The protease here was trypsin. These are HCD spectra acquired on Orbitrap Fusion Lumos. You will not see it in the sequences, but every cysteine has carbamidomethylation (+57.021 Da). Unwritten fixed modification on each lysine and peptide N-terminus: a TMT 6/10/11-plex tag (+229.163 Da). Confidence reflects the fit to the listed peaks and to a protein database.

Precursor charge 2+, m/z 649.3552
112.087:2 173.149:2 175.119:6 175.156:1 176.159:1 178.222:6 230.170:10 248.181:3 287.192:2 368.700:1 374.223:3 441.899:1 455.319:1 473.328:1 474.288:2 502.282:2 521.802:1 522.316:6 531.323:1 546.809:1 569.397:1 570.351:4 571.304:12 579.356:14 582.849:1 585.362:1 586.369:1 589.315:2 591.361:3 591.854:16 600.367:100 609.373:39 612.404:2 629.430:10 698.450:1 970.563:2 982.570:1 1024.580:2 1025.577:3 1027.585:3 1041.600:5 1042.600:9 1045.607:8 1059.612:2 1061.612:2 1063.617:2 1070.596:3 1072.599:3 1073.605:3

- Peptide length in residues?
  Number of residues: 7.

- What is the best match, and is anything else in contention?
  GSQS[+79.9663]PKR (confident, 98%)

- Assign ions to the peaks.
  R-NH3 immonium 112.087, y1+ 175.119, tag ion 230.170, b1+ 287.192, b2+ 374.223, int PK 455.319, a3+ 474.288, b3+ 502.282, b4-H3PO4+ 571.304, parent-H3PO4++ 600.367, y3-NH3+ 612.404, y3+ 629.430, y4-H3PO4+ 698.450

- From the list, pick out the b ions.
  b1, b2 and b3.

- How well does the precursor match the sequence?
  The calculated value is m/z 649.3551, and the resulting error is +0.1 ppm.

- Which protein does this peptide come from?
  Thyroid hormone receptor-associated protein 3 (Thrap3, Q569Z6), residues 402 to 408.

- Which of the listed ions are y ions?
  y1 and y3.